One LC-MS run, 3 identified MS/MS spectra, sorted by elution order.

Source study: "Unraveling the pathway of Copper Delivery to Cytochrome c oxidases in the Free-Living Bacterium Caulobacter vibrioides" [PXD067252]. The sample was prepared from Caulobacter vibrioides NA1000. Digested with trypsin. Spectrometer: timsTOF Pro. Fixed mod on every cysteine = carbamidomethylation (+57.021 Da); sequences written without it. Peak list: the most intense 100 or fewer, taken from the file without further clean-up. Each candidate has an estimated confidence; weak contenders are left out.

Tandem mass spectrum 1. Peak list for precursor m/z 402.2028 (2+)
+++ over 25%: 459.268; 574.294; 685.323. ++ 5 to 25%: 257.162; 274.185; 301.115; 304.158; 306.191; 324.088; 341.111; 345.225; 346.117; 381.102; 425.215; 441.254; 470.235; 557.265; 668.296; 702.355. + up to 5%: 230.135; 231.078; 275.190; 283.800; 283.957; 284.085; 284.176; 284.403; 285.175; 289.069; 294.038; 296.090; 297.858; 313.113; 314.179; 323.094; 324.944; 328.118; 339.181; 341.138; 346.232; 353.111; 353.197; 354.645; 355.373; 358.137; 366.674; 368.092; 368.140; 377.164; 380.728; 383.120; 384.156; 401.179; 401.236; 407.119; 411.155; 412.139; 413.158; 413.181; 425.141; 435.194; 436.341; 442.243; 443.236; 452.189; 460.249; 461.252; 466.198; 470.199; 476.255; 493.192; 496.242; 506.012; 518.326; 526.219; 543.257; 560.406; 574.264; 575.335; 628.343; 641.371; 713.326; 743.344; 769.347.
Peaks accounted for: [(274.19, "y2 +VR"), (345.23, "y3 +A"), (459.27, "y4 +N"), (230.14, "y4(2+)"), (574.29, "y5 +D"), (702.36, "y6 +Q"), (257.16, "y2-NH3"), (441.25, "y4-H2O"), (442.24, "y4-NH3"), (557.27, "y5-NH3"), (685.32, "y6-NH3"), (328.12, "b3-NH3"), (301.12, "internal-DNA"), (358.14, "internal-QDN"), (275.19, "y2 isotope")]
Candidate: TQDNAVR
Probability: 0.99
Could also be: -
Chemical formula: C31H54N12O13 | Monoisotopic mass: 802.3933 Da | Bonds covered: 5 of 6 | From protein: N-acyl-L-amino acid amidohydrolase (CCNA_02900, A0A0H3CBR1) | Position in protein: 297-303 | Protein's organism: Caulobacter vibrioides | Neutral mass: 802.391 Da

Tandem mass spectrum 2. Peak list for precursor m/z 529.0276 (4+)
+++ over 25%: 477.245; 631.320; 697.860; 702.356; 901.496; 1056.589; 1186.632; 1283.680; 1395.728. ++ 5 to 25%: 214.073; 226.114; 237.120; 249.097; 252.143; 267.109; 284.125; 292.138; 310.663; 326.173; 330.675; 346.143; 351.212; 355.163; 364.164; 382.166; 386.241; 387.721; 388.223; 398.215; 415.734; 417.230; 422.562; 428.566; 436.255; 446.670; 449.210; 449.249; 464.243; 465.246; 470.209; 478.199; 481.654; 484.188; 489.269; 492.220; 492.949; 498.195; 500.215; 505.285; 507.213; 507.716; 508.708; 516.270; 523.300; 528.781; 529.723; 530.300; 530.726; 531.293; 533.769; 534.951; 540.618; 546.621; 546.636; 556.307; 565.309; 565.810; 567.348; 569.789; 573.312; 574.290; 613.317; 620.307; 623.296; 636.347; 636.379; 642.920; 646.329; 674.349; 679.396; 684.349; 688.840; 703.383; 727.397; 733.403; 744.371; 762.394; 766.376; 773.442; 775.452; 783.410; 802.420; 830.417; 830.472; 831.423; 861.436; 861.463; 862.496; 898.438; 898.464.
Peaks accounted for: [(386.24, "y4"), (523.30, "y5 +H"), (636.38, "y6 +L"), (773.44, "y7 +H"), (830.47, "y8 +G"), (415.73, "y8(2+)"), (901.50, "y9 +A"), (565.31, "y11(2+) +EV"), (1186.63, "y12 +G"), (1283.68, "y13 +P"), (428.57, "y13(3+)"), (267.11, "b2 +HE"), (364.16, "b3 +P"), (477.25, "b4 +L"), (574.29, "b5 +P"), (631.32, "b6 +G"), (702.36, "b7 +A"), (830.42, "b8 +Q"), (464.24, "b9(2+) +P"), (556.31, "y11-H2O(2+)"), (697.86, "y14-NH3(2+)"), (249.10, "b2-H2O"), (613.32, "b6-H2O"), (684.35, "b7-H2O"), (449.25, "a4"), (802.42, "a8"), (284.13, "internal-PGE"), (436.26, "internal-PLPGA"), (565.81, "y11(2+) isotope")]
Candidate: HEPLPGAQPGEVAGHLHPAAK
Probability: 0.99
Could also be: -
Chemical formula: C94H145N29O27 | Monoisotopic mass: 2112.0865 Da | Bonds covered: 15 of 20 | From protein: DNA ligase-associated metallophosphoesterase (CCNA_02122, A0A0H3CB61) | Position in protein: 147-167 | Protein's organism: Caulobacter vibrioides | Neutral mass: 2112.081 Da

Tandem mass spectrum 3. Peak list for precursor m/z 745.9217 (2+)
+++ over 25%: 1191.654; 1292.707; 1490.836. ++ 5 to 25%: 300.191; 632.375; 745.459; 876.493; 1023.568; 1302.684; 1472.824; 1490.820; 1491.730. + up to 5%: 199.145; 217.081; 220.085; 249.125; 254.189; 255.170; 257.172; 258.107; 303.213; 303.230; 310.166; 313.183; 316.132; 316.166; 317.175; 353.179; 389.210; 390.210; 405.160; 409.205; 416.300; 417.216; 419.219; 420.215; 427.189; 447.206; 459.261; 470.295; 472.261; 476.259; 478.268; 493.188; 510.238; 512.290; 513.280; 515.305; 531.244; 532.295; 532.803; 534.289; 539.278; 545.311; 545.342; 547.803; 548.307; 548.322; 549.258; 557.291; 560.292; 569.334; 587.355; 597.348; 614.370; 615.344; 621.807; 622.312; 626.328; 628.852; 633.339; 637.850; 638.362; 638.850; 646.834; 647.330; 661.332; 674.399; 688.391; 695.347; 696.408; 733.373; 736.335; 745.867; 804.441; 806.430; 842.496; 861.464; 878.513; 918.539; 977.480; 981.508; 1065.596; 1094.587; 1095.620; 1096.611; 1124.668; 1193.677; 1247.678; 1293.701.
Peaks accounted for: [(303.21, "y2 +KR"), (416.30, "y3 +L"), (545.34, "y4 +E"), (632.38, "y5 +S"), (876.49, "y7 +MI"), (1023.57, "y8 +F"), (512.29, "y8(2+)"), (1094.59, "y9 +A"), (547.80, "y9(2+)"), (1191.65, "y10 +P"), (1292.71, "y11 +T"), (199.15, "b2 +VV"), (300.19, "b3 +T"), (615.34, "b6 +PAF"), (614.37, "y5-H2O"), (637.85, "y11-H2O(2+)"), (597.35, "b6-H2O"), (587.36, "a6"), (1490.84, "p"), (217.08, "internal-SE"), (316.17, "internal-PAF"), (417.22, "internal-TPAF"), (447.21, "internal-PAFM"), (560.29, "internal-PAFMI"), (548.31, "y9(2+) isotope"), (1293.70, "y11 isotope")]
Candidate: VVTPAFMISELKR
Probability: 0.99
Could also be: -
Chemical formula: C68H115N17O18S | Monoisotopic mass: 1489.8327 Da | Bonds covered: 9 of 12 | From protein: Flagellar biosynthetic protein FliP (fliP, Q45980) | Position in protein: 186-198 | Protein's organism: Caulobacter vibrioides | Neutral mass: 1489.829 Da